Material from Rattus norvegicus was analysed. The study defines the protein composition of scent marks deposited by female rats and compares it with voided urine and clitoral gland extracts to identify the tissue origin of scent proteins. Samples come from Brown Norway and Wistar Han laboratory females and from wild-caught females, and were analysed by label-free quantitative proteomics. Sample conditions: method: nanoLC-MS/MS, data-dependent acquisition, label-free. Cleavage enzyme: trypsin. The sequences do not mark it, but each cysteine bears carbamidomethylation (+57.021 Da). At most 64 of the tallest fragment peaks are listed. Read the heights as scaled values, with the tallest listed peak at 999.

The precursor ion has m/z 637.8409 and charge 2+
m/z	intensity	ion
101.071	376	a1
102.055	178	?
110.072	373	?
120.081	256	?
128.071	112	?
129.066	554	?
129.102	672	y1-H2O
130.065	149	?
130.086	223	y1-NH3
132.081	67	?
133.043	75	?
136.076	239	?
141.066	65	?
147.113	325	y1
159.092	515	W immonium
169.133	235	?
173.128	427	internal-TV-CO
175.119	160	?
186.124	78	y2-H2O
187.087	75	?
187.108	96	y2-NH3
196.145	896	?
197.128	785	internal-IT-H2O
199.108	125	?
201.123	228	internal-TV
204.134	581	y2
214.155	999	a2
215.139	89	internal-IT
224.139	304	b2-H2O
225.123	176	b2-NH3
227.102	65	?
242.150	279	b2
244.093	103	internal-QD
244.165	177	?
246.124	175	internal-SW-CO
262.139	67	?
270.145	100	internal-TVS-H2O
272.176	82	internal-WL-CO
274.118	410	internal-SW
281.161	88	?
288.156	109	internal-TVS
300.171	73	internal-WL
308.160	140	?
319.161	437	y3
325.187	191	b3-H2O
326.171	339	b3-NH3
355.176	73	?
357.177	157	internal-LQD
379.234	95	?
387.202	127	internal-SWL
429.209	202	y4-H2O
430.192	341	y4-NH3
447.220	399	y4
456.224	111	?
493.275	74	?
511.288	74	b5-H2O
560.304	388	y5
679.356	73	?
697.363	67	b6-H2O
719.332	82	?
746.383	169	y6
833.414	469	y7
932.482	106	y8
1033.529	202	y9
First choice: QITVSWLQDGK, probability 99%
Cleavages seen: 9 of 10
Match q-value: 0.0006
Measured neutral mass: 1273.667 Da
Residues the ladder does not order: Q1-I2